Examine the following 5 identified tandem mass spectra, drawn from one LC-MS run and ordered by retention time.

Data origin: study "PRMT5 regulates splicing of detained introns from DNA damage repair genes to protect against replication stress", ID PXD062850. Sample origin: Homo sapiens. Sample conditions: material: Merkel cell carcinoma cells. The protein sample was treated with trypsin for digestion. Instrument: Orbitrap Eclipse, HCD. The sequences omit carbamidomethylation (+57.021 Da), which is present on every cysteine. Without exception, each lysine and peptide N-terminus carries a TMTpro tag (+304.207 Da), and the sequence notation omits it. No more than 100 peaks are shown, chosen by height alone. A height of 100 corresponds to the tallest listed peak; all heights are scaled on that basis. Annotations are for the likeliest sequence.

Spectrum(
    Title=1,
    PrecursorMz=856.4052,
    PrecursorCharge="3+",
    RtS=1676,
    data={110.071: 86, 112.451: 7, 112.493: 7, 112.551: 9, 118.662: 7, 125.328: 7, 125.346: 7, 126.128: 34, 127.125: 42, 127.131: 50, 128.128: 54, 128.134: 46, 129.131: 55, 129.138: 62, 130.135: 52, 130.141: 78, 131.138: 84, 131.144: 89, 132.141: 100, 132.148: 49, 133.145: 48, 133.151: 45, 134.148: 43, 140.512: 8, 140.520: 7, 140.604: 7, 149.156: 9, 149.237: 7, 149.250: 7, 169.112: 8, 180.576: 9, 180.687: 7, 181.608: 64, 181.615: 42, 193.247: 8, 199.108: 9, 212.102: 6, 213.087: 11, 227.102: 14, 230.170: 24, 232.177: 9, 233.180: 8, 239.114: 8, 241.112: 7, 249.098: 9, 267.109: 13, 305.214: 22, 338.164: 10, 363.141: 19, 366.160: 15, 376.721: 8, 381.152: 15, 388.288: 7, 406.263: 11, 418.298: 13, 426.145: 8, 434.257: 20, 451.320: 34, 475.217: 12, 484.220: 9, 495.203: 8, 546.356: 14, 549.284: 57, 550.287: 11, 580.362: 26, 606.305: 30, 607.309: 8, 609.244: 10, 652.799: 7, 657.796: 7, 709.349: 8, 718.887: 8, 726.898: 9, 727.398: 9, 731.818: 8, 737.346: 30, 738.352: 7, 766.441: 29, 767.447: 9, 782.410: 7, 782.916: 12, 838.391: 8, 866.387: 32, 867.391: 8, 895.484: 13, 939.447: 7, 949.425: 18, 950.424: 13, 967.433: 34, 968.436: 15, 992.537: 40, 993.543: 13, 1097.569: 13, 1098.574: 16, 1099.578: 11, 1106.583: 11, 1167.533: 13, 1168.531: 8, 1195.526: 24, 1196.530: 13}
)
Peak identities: 451.320 -> y1 +K, 580.362 -> y2 +E, 766.441 -> y3 +W, 895.484 -> y4 +E, 992.537 -> y5 +P, 1106.583 -> y6 +N, 434.257 -> b1 +E, 549.284 -> b2 +N[Deamidated], 606.305 -> b3 +G, 737.346 -> b4 +M, 866.387 -> b5 +E, 967.433 -> b6 +T, 1195.526 -> b8 +PM, 949.425 -> b6-H2O, 657.796 -> b9-H2O 2+, 406.263 -> a1, 709.349 -> a4, 838.391 -> a5, 939.447 -> a6, 1167.533 -> a8, 363.141 -> int. HEN-H2O, 366.160 -> int. PMH, 381.152 -> int. HEN, 495.203 -> int. PMHE, 609.244 -> int. PMHEN, 110.071 -> imm. H, 305.214 -> tag ion, 126.128 -> reporter, 127.125 -> reporter, 127.131 -> reporter, 128.128 -> reporter, 128.134 -> reporter, 129.131 -> reporter, 129.138 -> reporter, 130.135 -> reporter, 130.141 -> reporter, 131.138 -> reporter, 131.144 -> reporter, 132.141 -> reporter, 132.148 -> reporter, 133.145 -> reporter, 133.151 -> reporter, 134.148 -> reporter, 550.287 -> b2 iso1, 607.309 -> b3 iso1, 738.352 -> b4 iso1, 767.447 -> y3 iso1, 867.391 -> b5 iso1, 950.424 -> b6-H2O iso1, 968.436 -> b6 iso1, 993.543 -> y5 iso1, 1168.531 -> a8 iso1, 1196.530 -> b8 iso1
Peptide call: EN[Deamidated]GMETPMHENPEWEK (high, 99%)
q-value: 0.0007
Taxon: Homo sapiens
Order taken from the database: P7-M8, H9-E10

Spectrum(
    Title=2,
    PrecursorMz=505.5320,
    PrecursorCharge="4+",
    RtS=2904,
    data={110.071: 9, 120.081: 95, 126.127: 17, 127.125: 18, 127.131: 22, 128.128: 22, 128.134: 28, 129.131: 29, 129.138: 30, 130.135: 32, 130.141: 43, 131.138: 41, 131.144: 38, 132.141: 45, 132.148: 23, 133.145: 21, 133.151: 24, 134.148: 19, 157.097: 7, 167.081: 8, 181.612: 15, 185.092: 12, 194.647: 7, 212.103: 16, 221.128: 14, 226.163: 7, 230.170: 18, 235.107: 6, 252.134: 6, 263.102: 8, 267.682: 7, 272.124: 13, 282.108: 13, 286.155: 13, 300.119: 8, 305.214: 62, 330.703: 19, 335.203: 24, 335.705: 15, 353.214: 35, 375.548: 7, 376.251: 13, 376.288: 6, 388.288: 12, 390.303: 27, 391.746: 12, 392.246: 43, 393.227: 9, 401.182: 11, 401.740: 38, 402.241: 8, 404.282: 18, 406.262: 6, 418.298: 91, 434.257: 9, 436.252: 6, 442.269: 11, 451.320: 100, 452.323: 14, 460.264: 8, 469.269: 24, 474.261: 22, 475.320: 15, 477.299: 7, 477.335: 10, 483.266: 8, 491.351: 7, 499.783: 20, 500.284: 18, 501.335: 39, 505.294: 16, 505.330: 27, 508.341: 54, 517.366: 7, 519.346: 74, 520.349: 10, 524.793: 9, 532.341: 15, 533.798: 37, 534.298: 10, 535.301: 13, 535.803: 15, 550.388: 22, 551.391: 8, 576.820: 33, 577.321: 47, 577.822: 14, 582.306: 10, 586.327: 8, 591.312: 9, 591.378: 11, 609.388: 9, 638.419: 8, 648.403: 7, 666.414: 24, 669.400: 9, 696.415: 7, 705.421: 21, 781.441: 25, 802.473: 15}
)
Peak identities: 451.320 -> y1 +K, 226.163 -> y1 2+, 508.341 -> y2 +G, 591.378 -> y3 +T[Dehydrated], 705.421 -> y4 +N, 353.214 -> y4 2+, 802.473 -> y5 +P, 401.740 -> y5 2+, 418.298 -> b1 +L, 519.346 -> b2 +T, 666.414 -> b3 +F, 781.441 -> b4 +D, 393.227 -> y5-NH3 2+, 436.252 -> y6-H2O 2+, 501.335 -> b2-H2O, 648.403 -> b3-H2O, 390.303 -> a1, 491.351 -> a2, 638.419 -> a3, 157.097 -> int. SP-CO, 167.081 -> int. SP-H2O, 185.092 -> int. SP, 212.103 -> int. PN, 235.107 -> int. FS, 263.102 -> int. FD, 120.081 -> imm. F, 305.214 -> tag ion, 126.127 -> reporter, 127.125 -> reporter, 127.131 -> reporter, 128.128 -> reporter, 128.134 -> reporter, 129.131 -> reporter, 129.138 -> reporter, 130.135 -> reporter, 130.141 -> reporter, 131.138 -> reporter, 131.144 -> reporter, 132.141 -> reporter, 132.148 -> reporter, 133.145 -> reporter, 133.151 -> reporter, 134.148 -> reporter, 402.241 -> y5 2+ iso1, 452.323 -> y1 iso1, 520.349 -> b2 iso1
Peptide call: LTFDTTFSPNT[Dehydrated]GK (fairly high, 85%)
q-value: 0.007
Taxon: Homo sapiens
Order taken from the database: T5-S8

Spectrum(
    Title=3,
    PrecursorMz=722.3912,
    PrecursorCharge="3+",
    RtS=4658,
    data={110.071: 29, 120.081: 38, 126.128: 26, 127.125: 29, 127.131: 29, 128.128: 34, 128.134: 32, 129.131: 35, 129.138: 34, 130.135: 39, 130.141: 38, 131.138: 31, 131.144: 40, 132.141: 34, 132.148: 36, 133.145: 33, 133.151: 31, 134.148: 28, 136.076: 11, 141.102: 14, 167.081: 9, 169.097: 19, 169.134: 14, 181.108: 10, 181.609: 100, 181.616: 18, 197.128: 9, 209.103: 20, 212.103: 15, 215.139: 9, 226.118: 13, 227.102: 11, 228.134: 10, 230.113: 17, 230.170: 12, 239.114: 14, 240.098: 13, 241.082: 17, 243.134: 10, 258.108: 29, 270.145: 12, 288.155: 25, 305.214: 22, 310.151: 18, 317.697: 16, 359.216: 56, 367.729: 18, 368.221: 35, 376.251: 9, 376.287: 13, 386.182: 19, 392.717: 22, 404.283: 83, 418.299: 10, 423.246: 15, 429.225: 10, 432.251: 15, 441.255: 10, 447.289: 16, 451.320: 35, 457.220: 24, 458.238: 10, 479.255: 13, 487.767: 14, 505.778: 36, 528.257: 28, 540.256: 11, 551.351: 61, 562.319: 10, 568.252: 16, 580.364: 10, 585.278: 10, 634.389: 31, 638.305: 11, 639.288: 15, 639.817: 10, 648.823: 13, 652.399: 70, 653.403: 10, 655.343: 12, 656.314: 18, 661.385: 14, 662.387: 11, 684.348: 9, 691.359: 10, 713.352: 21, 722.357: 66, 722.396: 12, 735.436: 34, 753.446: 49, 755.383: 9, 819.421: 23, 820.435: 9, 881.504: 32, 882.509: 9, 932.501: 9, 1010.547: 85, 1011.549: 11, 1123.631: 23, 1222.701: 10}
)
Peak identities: 288.155 -> y3 +PAT, 404.283 -> b1 +V, 551.351 -> b2 +F, 652.399 -> b3 +T, 753.446 -> b4 +T, 881.504 -> b5 +Q, 1010.547 -> b6 +E, 1123.631 -> b7 +L, 1222.701 -> b8 +V, 270.145 -> y3-H2O, 634.389 -> b3-H2O, 735.436 -> b4-H2O, 376.287 -> a1, 310.151 -> int. THA, 386.182 -> int. FTH, 457.220 -> int. AFTH, 110.071 -> imm. H, 120.081 -> imm. F, 305.214 -> tag ion, 126.128 -> reporter, 127.125 -> reporter, 127.131 -> reporter, 128.128 -> reporter, 128.134 -> reporter, 129.131 -> reporter, 129.138 -> reporter, 130.135 -> reporter, 130.141 -> reporter, 131.138 -> reporter, 131.144 -> reporter, 132.141 -> reporter, 132.148 -> reporter, 133.145 -> reporter, 133.151 -> reporter, 134.148 -> reporter, 653.403 -> b3 iso1, 882.509 -> b5 iso1, 1011.549 -> b6 iso1
Peptide call: VFTTQELVQAFTHAPAT (high, 99%)
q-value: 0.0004
Taxon: Homo sapiens
Specificity: one end was not made by the enzyme
Order taken from the database: Q9-A14, P15-T17

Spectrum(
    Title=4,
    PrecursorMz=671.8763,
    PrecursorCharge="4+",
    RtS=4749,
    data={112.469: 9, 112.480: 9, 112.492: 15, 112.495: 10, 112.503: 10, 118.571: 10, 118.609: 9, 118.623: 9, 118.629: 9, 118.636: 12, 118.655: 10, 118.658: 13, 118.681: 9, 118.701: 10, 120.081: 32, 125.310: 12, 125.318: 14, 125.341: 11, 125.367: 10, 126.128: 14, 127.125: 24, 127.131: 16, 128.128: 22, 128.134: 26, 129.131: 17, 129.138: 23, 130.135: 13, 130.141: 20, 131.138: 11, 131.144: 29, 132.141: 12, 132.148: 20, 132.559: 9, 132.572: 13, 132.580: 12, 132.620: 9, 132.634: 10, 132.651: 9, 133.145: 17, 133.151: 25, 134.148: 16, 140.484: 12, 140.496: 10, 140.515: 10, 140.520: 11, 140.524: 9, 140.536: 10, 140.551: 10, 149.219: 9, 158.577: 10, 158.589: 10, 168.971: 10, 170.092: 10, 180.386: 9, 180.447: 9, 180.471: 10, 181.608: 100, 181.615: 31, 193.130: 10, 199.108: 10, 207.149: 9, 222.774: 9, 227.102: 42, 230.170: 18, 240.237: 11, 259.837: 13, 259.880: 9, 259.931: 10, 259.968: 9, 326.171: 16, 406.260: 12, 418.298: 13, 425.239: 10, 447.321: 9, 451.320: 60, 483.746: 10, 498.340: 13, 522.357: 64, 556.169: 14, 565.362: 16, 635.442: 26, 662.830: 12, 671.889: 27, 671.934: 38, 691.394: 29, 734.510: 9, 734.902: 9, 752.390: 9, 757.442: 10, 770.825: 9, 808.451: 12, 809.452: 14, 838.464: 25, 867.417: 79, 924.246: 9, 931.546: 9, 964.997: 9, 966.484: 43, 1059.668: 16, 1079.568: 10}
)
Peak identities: 451.320 -> y1 +K, 522.357 -> y2 +A, 635.442 -> y3 +L, 734.510 -> y4 +V, 1059.668 -> y7 +PEV, 406.260 -> b1 +T, 752.390 -> b4 +W[Dioxidation]GA, 867.417 -> b5 +D, 966.484 -> b6 +V, 1079.568 -> b7 +I, 326.171 -> int. VPE, 425.239 -> int. VPEV, 126.128 -> reporter, 127.125 -> reporter, 127.131 -> reporter, 128.128 -> reporter, 128.134 -> reporter, 129.131 -> reporter, 129.138 -> reporter, 130.135 -> reporter, 130.141 -> reporter, 131.138 -> reporter, 131.144 -> reporter, 132.141 -> reporter, 132.148 -> reporter, 133.145 -> reporter, 133.151 -> reporter, 134.148 -> reporter
Peptide call: TW[Dioxidation]GADVINMTTVPEVVLAK (fairly high, 85%)
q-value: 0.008
Taxon: Homo sapiens
Order taken from the database: W2-A4, N8-V12, P13-V15

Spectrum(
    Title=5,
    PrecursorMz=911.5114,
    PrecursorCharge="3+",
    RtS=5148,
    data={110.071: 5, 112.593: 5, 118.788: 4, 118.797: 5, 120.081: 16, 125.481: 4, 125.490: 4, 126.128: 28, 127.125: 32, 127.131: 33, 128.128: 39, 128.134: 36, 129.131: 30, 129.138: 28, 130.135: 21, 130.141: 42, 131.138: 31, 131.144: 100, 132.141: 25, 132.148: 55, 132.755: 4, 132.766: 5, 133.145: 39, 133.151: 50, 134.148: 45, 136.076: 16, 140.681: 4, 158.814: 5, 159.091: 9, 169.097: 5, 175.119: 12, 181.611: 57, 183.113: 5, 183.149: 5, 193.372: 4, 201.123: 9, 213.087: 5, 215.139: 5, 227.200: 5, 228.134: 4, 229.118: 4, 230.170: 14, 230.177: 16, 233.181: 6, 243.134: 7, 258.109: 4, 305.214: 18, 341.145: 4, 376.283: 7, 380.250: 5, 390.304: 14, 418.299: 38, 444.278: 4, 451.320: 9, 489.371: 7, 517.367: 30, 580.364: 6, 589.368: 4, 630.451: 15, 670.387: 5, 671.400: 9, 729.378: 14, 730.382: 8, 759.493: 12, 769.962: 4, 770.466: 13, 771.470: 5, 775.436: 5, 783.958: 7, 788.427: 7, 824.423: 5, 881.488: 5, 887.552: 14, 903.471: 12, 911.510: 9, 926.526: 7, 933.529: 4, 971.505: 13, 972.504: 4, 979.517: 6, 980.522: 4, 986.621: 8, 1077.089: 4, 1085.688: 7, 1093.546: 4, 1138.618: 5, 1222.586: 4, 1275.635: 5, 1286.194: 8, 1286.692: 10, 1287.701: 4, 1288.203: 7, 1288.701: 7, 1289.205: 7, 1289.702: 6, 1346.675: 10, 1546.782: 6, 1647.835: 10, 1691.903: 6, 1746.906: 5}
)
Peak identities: 451.320 -> y1 +K, 580.364 -> y2 +E, 881.488 -> y5 +TAE, 1275.635 -> y9, 1346.675 -> y10 +A, 1546.782 -> y12 +SI, 1647.835 -> y13 +T, 824.423 -> y13 2+, 1746.906 -> y14 +V, 418.299 -> b1 +L, 517.367 -> b2 +V, 630.451 -> b3 +L, 759.493 -> b4 +E, 887.552 -> b5 +Q, 986.621 -> b6 +V, 1085.688 -> b7 +V, 390.304 -> a1, 489.371 -> a2, 911.510 -> prec 3+, 305.214 -> tag ion, 126.128 -> reporter, 127.125 -> reporter, 127.131 -> reporter, 128.128 -> reporter, 128.134 -> reporter, 129.131 -> reporter, 129.138 -> reporter, 130.135 -> reporter, 130.141 -> reporter, 131.138 -> reporter, 131.144 -> reporter, 132.141 -> reporter, 132.148 -> reporter, 133.145 -> reporter, 133.151 -> reporter, 134.148 -> reporter
Peptide call: LVLEQVVTSIASVADTAEEK plus a sodium ion in place of a proton (+21.982 Da), site not determined (fairly high, 90%)
Taxon: Homo sapiens